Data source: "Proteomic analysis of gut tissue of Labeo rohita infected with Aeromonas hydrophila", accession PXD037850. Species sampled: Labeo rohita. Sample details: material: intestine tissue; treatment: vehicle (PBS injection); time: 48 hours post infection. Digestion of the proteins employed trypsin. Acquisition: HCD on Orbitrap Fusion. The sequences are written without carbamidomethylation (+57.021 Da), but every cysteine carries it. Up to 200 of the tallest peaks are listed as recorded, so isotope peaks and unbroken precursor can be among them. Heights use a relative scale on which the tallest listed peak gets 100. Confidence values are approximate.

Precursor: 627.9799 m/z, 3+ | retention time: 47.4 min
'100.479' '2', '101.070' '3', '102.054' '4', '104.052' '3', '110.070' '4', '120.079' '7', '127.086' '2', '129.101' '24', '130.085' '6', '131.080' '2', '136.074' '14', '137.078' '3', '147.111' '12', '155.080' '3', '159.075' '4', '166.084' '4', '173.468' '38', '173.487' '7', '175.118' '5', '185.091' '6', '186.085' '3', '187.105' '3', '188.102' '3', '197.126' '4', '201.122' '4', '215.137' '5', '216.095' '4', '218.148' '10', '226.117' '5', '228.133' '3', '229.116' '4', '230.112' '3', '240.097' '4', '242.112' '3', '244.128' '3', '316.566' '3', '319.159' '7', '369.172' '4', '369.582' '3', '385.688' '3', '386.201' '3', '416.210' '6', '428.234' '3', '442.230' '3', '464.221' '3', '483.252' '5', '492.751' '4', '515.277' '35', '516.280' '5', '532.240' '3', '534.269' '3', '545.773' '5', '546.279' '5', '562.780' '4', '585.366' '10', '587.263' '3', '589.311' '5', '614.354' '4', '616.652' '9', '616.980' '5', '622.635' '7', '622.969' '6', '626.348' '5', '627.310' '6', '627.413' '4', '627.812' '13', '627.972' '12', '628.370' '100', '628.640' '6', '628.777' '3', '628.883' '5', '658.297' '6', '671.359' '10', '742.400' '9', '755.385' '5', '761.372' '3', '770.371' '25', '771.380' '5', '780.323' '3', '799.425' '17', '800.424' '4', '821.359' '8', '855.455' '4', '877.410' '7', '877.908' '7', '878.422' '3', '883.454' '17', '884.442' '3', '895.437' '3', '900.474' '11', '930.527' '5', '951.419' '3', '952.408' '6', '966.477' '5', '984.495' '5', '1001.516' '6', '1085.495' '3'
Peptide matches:
- KDVDEAYMNKVELEAK (prob. 0.99)
Chemical formula: C81H132N20O29S
Calculated mass: 1880.9190 Da
Cleavages seen: 10 of 15
Measured neutral mass: 1880.918 Da
Stretches of unproven order: D4-E5, N9-V11, E12-E14
Peaks accounted for:
147.111 → y1 +K
218.148 → y2 +A
589.311 → y5 +ELE
930.527 → y8 +NKV
770.371 → y13++
877.410 → y15++ +DV
244.128 → b2 +KD
587.263 → b5 +VDE
658.297 → b6 +A
821.359 → b7 +Y
952.408 → b8 +M
129.101 → y1-H2O
130.085 → y1-NH3
201.122 → y2-NH3
671.359 → y6-NH3
761.372 → y13-H2O++
226.117 → b2-H2O
627.972 → precursor+++
102.054 → immonium E
104.052 → immonium M
136.074 → immonium Y
137.078 → immonium Y isotope
877.908 → y15++ isotope
Likely interfering peptide: SSQRPDVLTTGAGVPVGDK (3+), giving y3 319.159, y5 515.277, y8 742.400, y9 799.425, b8 883.454, y10 900.474, b9 984.495, y11 1001.516